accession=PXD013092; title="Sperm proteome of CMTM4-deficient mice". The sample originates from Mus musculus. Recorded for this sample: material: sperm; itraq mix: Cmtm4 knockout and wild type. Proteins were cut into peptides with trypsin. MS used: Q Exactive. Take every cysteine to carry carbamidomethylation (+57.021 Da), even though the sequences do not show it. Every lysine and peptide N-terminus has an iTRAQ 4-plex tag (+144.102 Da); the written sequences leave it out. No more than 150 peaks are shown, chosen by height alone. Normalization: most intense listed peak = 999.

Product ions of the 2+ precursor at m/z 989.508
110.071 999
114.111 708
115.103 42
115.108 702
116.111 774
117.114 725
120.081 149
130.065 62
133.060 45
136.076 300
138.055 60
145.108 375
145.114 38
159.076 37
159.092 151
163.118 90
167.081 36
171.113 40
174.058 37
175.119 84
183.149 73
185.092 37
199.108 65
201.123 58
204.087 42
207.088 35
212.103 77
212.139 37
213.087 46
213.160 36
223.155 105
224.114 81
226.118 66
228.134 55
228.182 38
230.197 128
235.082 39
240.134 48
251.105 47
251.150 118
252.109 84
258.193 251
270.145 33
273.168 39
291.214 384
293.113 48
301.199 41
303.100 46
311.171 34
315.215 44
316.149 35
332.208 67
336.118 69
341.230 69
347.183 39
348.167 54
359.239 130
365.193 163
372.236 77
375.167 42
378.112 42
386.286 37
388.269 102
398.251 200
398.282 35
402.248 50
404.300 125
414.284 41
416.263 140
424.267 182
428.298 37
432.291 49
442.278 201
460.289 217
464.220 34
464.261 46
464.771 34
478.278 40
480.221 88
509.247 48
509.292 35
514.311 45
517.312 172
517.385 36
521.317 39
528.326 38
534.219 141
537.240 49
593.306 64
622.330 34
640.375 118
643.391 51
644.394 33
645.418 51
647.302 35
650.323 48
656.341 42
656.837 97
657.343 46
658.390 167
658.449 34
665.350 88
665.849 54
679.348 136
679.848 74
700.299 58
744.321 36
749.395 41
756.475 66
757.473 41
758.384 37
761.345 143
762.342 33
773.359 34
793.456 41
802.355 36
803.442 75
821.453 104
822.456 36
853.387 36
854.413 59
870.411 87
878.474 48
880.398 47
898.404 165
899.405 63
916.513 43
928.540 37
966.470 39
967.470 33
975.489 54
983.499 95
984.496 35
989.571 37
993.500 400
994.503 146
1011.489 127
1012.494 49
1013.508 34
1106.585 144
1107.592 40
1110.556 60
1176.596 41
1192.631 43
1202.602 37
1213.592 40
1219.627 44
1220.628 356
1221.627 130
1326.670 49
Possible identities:
#1 LTTPTYGDLNHLVSATM 0.99
Formula: C84[13C]3H140N21[15N]O28S
Calculated monoisotopic mass: 1976.9999 Da
Share of listed intensity explained: 56%
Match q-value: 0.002
Precursor neutral mass: 1977.001 Da
Specificity: one end was not made by the enzyme
Stretches of unproven order: P4-T5, L12-A15, T16-M17
Marked peaks:
110.07	immonium H
116.11	tag reporter
117.11	tag reporter
114.11	tag reporter
115.11	tag reporter
993.50	b8
145.11	intact tag
1220.63	b10
136.08	immonium Y
258.19	b1
460.29	b3
442.28	b3-H2O
658.39	b5
365.19	int(LNH)
994.50	b8 M+1
1106.59	b9
534.22	int(PTYGD)
679.35	b11²⁺
359.24	b2
1221.63	b10 M+1
230.20	a1
640.38	b5-H2O
821.45	b6
480.22	int(DLNH)
803.44	b6-H2O
679.85	b11²⁺ M+1
341.23	b2-H2O
336.12	int(YGD)
854.41	y8-H2O
975.49	b8-H2O
432.29	a3
878.47	b7
251.11	y2
464.26	int(NHLV)
1192.63	a10
115.10	tag reporter
793.46	a6
478.28	int(LNHL)
1107.59	b9 M+1
758.38	y7
822.46	b6 M+1
647.30	int(PTYGDL)